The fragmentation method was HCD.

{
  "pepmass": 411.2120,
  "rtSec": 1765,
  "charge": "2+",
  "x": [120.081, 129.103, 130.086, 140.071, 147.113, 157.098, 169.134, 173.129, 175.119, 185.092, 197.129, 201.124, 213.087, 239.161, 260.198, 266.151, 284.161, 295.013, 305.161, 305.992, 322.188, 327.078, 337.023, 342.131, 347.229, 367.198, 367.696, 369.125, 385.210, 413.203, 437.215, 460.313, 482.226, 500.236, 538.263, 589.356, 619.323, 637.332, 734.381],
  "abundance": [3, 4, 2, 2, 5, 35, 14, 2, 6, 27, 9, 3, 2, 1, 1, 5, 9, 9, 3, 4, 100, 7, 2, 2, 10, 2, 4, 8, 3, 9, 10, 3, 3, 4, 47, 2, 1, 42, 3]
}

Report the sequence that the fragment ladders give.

The neutral mass of the precursor (m/z 411.2120, 2+) is 820.409 Da.

The y ions, taken from the C-terminus, build up from water plus a proton (19.018):
y1 175.119: +156.101 = R
y2 322.188: +147.069 = F
y3 437.215: +115.027 = D
y4 538.263: +101.048 = T
y5 637.332: +99.069 = V
y6 734.381: +97.049 = P
Going from the last y ion to the whole peptide (MH+): 87.04 = S

b ions read from the N-terminal end; the starting point is a proton (1.007):
b2 185.092: +184.085 = possibly P + S
b3 284.161: +99.069 = V
b4 385.210: +101.049 = T
b5 500.236: +115.026 = D
Gap from the last b ion to MH+ - H2O: 303.17 = possibly F + R

This spectrum was matched to SPVTDFR, which has a computed mass of 820.408 Da.

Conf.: 99%
Ions assigned: {"322.188": "y2", "538.263": "y4", "637.332": "y5", "157.098": "a2", "185.092": "b2", "169.134": "int PV-CO", "437.215": "y3", "284.161": "b3", "197.129": "int PV", "413.203": "int PVTD", "175.119": "y1", "266.151": "b3-H2O", "367.696": "y6^2", "500.236": "b5", "482.226": "b5-H2O", "734.381": "y6", "120.081": "F immonium", "201.124": "int VT", "385.210": "b4", "305.161": "y2-NH3", "173.129": "int VT-CO", "367.198": "b4-H2O", "619.323": "y5-H2O"}